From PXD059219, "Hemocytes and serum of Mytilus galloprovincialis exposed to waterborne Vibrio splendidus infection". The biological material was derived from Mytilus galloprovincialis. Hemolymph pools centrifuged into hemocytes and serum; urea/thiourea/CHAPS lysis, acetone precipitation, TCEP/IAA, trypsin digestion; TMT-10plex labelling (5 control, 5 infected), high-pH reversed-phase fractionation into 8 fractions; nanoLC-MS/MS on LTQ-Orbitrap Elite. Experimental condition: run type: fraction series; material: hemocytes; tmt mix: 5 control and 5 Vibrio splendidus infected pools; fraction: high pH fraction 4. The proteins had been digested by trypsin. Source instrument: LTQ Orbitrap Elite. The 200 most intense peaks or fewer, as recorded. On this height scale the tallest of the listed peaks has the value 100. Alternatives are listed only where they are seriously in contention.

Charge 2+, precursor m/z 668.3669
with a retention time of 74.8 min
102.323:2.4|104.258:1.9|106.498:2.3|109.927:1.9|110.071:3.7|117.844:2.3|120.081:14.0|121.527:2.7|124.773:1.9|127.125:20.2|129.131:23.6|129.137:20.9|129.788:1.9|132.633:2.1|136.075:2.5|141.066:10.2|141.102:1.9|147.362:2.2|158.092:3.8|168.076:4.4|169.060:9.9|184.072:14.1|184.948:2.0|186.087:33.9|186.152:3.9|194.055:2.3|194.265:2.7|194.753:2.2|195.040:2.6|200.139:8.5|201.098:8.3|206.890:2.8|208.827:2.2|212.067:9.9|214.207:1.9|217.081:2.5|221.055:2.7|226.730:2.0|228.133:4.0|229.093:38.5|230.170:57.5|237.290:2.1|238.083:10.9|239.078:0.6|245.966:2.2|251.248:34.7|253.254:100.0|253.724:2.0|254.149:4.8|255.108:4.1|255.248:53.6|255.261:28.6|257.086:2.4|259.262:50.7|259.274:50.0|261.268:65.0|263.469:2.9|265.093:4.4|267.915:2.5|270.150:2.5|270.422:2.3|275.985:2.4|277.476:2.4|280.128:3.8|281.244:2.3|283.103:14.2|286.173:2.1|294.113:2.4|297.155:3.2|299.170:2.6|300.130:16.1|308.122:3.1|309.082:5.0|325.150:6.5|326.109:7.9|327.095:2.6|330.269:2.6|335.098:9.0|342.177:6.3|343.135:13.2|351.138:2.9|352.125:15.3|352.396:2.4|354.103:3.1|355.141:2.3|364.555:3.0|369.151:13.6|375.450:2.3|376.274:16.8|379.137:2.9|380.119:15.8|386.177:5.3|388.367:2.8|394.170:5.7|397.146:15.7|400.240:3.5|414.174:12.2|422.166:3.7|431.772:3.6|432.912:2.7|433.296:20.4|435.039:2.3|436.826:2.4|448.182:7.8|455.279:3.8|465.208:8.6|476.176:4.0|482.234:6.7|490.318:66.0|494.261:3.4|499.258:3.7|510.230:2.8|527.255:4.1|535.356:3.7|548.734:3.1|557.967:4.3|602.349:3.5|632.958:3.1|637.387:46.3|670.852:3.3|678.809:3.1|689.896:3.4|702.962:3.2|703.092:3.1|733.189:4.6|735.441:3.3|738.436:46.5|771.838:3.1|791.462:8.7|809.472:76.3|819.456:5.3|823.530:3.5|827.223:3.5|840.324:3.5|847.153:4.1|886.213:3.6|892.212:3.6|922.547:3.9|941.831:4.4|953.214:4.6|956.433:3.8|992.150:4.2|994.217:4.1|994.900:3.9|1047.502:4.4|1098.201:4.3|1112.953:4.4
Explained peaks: 809.47 [y6], 490.32 [y3], 230.17 [tag ion], 738.44 [y5], 637.39 [y4], 186.09 [b2], 129.13 [reporter ion], 129.14 [reporter ion], 433.30 [y2], 127.13 [reporter ion], 376.27 [y1], 300.13 [b3], 397.15 [b4-NH3], 283.10 [b3-NH3], 120.08 [F immonium], 343.14 [int NNN], 414.17 [b4], 169.06 [b2-NH3], 791.46 [y6-H2O], 342.18 [int NNI], 386.18 [a4], 168.08 [b2-H2O], 527.26 [b5], 922.55 [y7], 158.09 [a2], 499.26 [a5], 510.23 [b5-NH3], 299.17 [int NIA]
Putative peptide: ANNNIATFGGK[TMT6plex] [99%]
Molecular formula: C55[13C]4H95N16[15N]O18
Monoisotopic mass: 1334.7146 Da
Matched intensity: 40%
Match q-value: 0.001
Species: Mytilus galloprovincialis
Order not fixed by the main ion series: A1-N2